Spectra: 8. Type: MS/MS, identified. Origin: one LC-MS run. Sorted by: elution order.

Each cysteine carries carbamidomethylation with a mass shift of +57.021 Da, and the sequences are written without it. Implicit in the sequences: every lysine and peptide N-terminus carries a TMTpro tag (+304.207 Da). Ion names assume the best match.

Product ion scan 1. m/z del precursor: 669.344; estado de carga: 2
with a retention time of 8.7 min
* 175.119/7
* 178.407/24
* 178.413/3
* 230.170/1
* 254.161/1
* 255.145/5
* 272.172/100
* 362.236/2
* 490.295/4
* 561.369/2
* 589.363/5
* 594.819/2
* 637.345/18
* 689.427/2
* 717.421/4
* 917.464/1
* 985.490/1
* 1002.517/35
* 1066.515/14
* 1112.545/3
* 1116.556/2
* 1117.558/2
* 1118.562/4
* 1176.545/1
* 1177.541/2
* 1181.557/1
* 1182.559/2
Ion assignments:
* 175.119 = y1+ +R
* 272.172 = y2+ +P
* 362.236 = b1+ +G
* 490.295 = b2+ +Q
* 589.363 = b3+ +V
* 717.421 = b4+ +Q
* 1066.515 = b7+ +M[+15.9949]SD
* 254.161 = y2-H2O+
* 255.145 = y2-NH3+
* 1002.517 = b7-CH4SO+
* 561.369 = a3+
* 689.427 = a4+
* 637.345 = prec-CH4SO++
Possible identities:
* GQVQM[+15.9949]SDPR 99%
Chemical formula: C48[13C]7H93N15[15N]2O19S | Monoisotopic mass: 1336.6730 Da | Backbone bonds with an ion: 6 of 8

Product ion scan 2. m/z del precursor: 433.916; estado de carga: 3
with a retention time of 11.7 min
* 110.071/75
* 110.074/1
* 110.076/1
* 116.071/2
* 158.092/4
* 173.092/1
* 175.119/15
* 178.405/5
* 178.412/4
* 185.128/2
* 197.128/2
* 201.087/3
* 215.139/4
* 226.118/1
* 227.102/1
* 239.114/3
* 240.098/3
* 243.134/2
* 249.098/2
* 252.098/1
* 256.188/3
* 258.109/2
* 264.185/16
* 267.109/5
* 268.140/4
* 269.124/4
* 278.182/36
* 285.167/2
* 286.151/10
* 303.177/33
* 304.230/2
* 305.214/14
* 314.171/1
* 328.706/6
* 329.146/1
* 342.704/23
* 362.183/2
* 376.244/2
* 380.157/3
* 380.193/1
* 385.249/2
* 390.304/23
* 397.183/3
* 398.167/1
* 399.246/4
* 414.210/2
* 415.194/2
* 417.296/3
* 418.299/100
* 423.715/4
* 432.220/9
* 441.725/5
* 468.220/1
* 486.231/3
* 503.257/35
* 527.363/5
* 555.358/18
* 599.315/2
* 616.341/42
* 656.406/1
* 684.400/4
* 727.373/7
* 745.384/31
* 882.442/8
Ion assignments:
* 175.119 = y1+ +R
* 303.177 = y2+ +Q
* 432.220 = y3+ +E
* 503.257 = y4+ +A
* 616.341 = y5+ +L
* 745.384 = y6+ +E
* 882.442 = y7+ +H
* 441.725 = y7++
* 418.299 = b1+ +L
* 555.358 = b2+ +H
* 278.182 = b2++
* 684.400 = b3+ +E
* 342.704 = b3++
* 399.246 = b4++ +L
* 158.092 = y1-NH3+
* 285.167 = y2-H2O+
* 286.151 = y2-NH3+
* 414.210 = y3-H2O+
* 415.194 = y3-NH3+
* 486.231 = y4-NH3+
* 599.315 = y5-NH3+
* 727.373 = y6-H2O+
* 390.304 = a1+
* 527.363 = a2+
* 656.406 = a3+
* 173.092 = int AE-CO
* 185.128 = int LA
* 201.087 = int AE
* 215.139 = int EL-CO
* 239.114 = int HE-CO
* 240.098 = int EQ-H2O
* 243.134 = int EL
* 249.098 = int HE-H2O
* 258.109 = int EQ
* 267.109 = int HE
* 314.171 = int ELA
* 329.146 = int AEQ
* 362.183 = int HEL-H2O
* 380.193 = int HEL
* 110.071 = H immonium
* 305.214 = cleaved tag
Possible identities:
* LHELAEQR 99%
Chemical formula: C50[13C]7H95N15[15N]2O17 | Monoisotopic mass: 1298.7267 Da | Backbone bonds with an ion: 7 of 7

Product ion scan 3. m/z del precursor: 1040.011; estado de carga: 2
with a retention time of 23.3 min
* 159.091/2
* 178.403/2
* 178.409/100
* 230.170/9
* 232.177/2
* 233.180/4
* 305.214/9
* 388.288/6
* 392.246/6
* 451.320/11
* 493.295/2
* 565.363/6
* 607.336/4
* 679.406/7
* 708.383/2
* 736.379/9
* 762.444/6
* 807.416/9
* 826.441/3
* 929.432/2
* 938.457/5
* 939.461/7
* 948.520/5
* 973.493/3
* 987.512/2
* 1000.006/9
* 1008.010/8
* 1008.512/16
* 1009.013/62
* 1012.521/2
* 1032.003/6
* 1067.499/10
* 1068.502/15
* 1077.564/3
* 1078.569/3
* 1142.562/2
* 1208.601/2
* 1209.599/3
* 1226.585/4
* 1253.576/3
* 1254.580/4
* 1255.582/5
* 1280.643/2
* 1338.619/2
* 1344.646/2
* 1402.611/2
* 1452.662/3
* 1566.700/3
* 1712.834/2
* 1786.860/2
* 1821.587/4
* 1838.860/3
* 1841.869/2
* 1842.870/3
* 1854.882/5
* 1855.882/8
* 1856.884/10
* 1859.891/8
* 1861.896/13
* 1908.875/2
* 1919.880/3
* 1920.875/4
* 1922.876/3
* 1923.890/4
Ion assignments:
* 451.320 = y1+ +K
* 565.363 = y2+ +N
* 679.406 = y3+ +N
* 826.441 = y4+ +M[+15.9949]
* 1012.521 = y5+ +W
* 392.246 = b1+ +S
* 493.295 = b2+ +T
* 607.336 = b3+ +N
* 736.379 = b4+ +E
* 807.416 = b5+ +A
* 938.457 = b6+ +M
* 1067.499 = b7+ +E
* 1253.576 = b8+ +W
* 762.444 = y4-CH4SO+
* 948.520 = y5-CH4SO+
* 1077.564 = y6-CH4SO+
* 1208.601 = y7-CH4SO+
* 1255.582 = y7-NH3+
* 708.383 = a4+
* 1008.010 = prec-CH4SO++
* 159.091 = W immonium
* 305.214 = cleaved tag
* 1008.512 = prec-CH4SO++ 13C
* 1078.569 = y6-CH4SO+ 13C
* 1254.580 = b8+ 13C
Possible identities:
* STNEAMEWM[+15.9949]NNK 99%
Chemical formula: C75[13C]14H141N19[15N]4O29S2 | Monoisotopic mass: 2078.0058 Da | Backbone bonds with an ion: 11 of 11

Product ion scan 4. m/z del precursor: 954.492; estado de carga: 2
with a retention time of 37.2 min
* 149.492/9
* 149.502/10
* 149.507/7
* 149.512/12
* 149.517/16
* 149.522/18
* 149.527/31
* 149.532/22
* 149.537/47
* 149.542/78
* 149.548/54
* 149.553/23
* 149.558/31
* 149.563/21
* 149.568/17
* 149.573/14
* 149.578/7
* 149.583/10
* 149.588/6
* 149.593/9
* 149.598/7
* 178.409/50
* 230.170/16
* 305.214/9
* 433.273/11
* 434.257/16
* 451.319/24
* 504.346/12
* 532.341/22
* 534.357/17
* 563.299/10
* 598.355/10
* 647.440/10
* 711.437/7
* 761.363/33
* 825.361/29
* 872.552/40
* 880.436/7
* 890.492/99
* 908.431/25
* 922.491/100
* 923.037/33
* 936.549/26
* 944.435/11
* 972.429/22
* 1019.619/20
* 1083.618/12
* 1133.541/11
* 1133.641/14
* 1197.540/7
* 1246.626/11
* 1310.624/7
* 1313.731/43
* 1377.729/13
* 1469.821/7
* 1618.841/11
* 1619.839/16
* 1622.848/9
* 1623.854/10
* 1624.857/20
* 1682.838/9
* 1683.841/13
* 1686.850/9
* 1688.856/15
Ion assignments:
* 451.319 = y1+ +K
* 598.355 = y2+ +M[+15.9949]
* 711.437 = y3+ +L
* 936.549 = y5+ +PQ
* 1083.618 = y6+ +F
* 434.257 = b1+ +E
* 563.299 = b2+ +E
* 825.361 = b4+ +M[+15.9949]D
* 972.429 = b5+ +F
* 1197.540 = b7+ +PQ
* 1310.624 = b8+ +L
* 534.357 = y2-CH4SO+
* 647.440 = y3-CH4SO+
* 872.552 = y5-CH4SO+
* 1019.619 = y6-CH4SO+
* 761.363 = b4-CH4SO+
* 908.431 = b5-CH4SO+
* 1133.541 = b7-CH4SO+
* 1246.626 = b8-CH4SO+
* 944.435 = a5+
* 922.491 = prec-CH4SO++
* 305.214 = cleaved tag
Possible identities:
* EEM[+15.9949]DFPQLM[+15.9949]K 90%
Chemical formula: C71[13C]14H136N14[15N]4O26S2 | Monoisotopic mass: 1906.9666 Da | Backbone bonds with an ion: 7 of 9

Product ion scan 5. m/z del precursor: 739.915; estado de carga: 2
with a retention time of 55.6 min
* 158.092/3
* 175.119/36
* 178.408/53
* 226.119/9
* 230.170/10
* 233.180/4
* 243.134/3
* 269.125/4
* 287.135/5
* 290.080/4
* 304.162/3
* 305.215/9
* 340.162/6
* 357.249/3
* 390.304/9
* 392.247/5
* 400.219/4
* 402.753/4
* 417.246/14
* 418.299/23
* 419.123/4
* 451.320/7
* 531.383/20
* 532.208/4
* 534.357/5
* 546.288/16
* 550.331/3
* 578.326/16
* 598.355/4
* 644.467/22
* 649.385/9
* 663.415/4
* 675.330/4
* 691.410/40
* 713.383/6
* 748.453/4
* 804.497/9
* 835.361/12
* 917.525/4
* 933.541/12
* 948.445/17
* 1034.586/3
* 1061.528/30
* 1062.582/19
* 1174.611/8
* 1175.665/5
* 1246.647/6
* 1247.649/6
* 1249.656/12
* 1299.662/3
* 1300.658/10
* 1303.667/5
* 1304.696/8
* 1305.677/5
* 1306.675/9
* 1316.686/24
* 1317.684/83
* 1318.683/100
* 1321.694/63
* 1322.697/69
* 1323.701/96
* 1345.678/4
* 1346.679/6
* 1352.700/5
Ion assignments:
* 175.119 = y1+ +R
* 304.162 = y2+ +E
* 417.246 = y3+ +L
* 546.288 = y4+ +E
* 675.330 = y5+ +E
* 835.361 = y6+ +C
* 948.445 = y7+ +L
* 1061.528 = y8+ +L
* 418.299 = b1+ +L
* 531.383 = b2+ +L
* 644.467 = b3+ +L
* 804.497 = b4+ +C
* 933.541 = b5+ +E
* 1062.582 = b6+ +E
* 1175.665 = b7+ +L
* 158.092 = y1-NH3+
* 287.135 = y2-NH3+
* 400.219 = y3-NH3+
* 390.304 = a1+
* 1034.586 = a6+
* 419.123 = int CEE
* 532.208 = int LCEE
* 305.215 = cleaved tag
Possible identities:
* LLLCEELER 99%
Chemical formula: C58[13C]7H112N14[15N]2O20S | Monoisotopic mass: 1477.8135 Da | Backbone bonds with an ion: 8 of 8

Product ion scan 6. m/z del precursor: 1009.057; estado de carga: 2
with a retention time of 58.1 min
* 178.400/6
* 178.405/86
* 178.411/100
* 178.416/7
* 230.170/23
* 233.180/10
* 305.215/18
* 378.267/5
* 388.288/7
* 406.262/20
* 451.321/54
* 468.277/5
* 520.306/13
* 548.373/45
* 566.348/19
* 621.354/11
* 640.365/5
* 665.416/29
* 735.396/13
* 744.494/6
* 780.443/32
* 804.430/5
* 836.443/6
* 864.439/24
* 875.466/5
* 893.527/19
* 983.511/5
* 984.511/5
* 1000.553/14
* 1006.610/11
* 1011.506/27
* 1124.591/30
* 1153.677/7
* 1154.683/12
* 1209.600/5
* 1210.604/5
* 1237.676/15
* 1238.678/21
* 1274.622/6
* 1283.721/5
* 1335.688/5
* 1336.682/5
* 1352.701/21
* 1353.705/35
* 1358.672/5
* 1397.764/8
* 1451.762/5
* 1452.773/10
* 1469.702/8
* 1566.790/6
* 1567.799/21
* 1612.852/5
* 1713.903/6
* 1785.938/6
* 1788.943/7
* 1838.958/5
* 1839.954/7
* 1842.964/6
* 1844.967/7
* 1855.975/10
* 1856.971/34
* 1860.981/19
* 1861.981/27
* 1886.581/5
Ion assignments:
* 451.321 = y1+ +K
* 566.348 = y2+ +D
* 665.416 = y3+ +V
* 780.443 = y4+ +D
* 893.527 = y5+ +I
* 1006.610 = y6+ +L
* 1153.677 = y7+ +F
* 406.262 = b1+ +T
* 520.306 = b2+ +N
* 621.354 = b3+ +T
* 735.396 = b4+ +N
* 864.439 = b5+ +E
* 1011.506 = b6+ +F
* 1124.591 = b7+ +L
* 1237.676 = b8+ +I
* 1352.701 = b9+ +D
* 1451.762 = b10+ +V
* 1566.790 = b11+ +D
* 378.267 = a1+
* 836.443 = a5+
* 983.511 = a6+
* 1000.553 = prec-NH3++
* 305.215 = cleaved tag
* 984.511 = a6+ 13C
* 1238.678 = b8+ 13C
Possible identities:
* TNTNEFLIDVDK 99%
Chemical formula: C77[13C]14H147N17[15N]4O29 | Monoisotopic mass: 2016.1025 Da | Backbone bonds with an ion: 11 of 11

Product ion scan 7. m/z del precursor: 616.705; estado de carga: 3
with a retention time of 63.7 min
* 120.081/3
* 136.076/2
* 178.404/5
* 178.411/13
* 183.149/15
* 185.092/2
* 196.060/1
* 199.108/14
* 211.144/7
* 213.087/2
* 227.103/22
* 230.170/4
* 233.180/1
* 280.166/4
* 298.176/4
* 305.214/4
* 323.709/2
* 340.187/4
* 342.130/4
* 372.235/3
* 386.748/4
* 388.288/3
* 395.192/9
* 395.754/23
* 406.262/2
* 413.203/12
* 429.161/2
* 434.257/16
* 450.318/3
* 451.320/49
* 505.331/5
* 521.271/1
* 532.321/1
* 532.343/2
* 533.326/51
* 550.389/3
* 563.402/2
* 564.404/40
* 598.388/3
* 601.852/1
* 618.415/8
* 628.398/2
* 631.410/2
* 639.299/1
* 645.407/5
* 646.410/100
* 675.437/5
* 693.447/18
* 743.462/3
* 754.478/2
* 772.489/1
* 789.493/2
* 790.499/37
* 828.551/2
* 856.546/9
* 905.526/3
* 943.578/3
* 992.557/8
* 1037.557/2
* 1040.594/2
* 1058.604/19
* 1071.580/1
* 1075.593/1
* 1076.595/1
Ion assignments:
* 451.320 = y1+ +K
* 564.404 = y2+ +L
* 693.447 = y3+ +E
* 790.499 = y4+ +P
* 395.754 = y4++
* 905.526 = y5+ +D
* 992.557 = y6+ +S
* 601.852 = y8++ +PI
* 434.257 = b1+ +E
* 533.326 = b2+ +V
* 646.410 = b3+ +I
* 743.462 = b4+ +P
* 856.546 = b5+ +I
* 943.578 = b6+ +S
* 1058.604 = b7+ +D
* 675.437 = y3-H2O+
* 772.489 = y4-H2O+
* 386.748 = y4-H2O++
* 628.398 = b3-H2O+
* 1040.594 = b7-H2O+
* 406.262 = a1+
* 505.331 = a2+
* 618.415 = a3+
* 828.551 = a5+
* 183.149 = int IP-CO
* 185.092 = int DP-CO
* 199.108 = int PE-CO
* 211.144 = int IP
* 213.087 = int DP
* 227.103 = int PE
* 280.166 = int PIS-H2O
* 298.176 = int PIS
* 340.187 = int PEL
* 342.130 = int DPE
* 413.203 = int PISD
* 429.161 = int SDPE
* 639.299 = int PISDPE
* 305.214 = cleaved tag
Possible identities:
* EVIPISDPELK 99%
Chemical formula: C72[13C]14H144N14[15N]4O25 | Monoisotopic mass: 1847.0901 Da | Backbone bonds with an ion: 10 of 10

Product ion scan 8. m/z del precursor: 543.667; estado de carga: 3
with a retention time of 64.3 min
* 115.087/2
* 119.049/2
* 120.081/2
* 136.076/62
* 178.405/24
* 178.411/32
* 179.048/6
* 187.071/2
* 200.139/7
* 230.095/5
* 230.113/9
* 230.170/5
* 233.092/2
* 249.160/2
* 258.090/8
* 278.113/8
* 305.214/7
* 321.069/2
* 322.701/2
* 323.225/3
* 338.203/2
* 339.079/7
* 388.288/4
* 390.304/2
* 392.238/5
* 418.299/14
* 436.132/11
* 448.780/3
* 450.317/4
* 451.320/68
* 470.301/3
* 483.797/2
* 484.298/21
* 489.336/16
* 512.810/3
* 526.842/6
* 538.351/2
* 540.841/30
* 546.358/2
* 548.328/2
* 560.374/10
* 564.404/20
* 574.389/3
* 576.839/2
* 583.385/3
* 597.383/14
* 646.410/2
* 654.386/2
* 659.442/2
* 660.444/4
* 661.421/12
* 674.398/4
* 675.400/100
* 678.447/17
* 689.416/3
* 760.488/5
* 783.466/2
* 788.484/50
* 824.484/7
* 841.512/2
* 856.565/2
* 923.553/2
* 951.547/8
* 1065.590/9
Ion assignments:
* 451.320 = y1+ +K
* 564.404 = y2+ +I
* 678.447 = y3+ +N
* 841.512 = y4+ +Y
* 418.299 = b1+ +L
* 489.336 = b2+ +A
* 560.374 = b3+ +A
* 675.400 = b4+ +D
* 788.484 = b5+ +L
* 951.547 = b6+ +Y
* 1065.590 = b7+ +N
* 661.421 = y3-NH3+
* 824.484 = y4-NH3+
* 390.304 = a1+
* 760.488 = a5+
* 923.553 = a6+
* 187.071 = int AD
* 278.113 = int YN
* 136.076 = Y immonium
* 305.214 = cleaved tag
Possible identities:
* LAADLYNIK 99%
Chemical formula: C63[13C]14H127N13[15N]4O20 | Monoisotopic mass: 1627.9794 Da | Backbone bonds with an ion: 8 of 8

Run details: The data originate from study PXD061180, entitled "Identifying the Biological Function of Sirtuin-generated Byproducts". Biological source: Homo sapiens. Sample conditions: strain: HCT116; material: cell lysate; extract: soluble fraction after 48-58 °C heat gradient; multiplexed treatments: water control, O-acetyl-ADP-ribose, ADP-ribose, nicotinamide, NAD, AMP (1 mM each). Protease for the digest: trypsin. Instrument used: Orbitrap Fusion Lumos. Fragmentation used: HCD.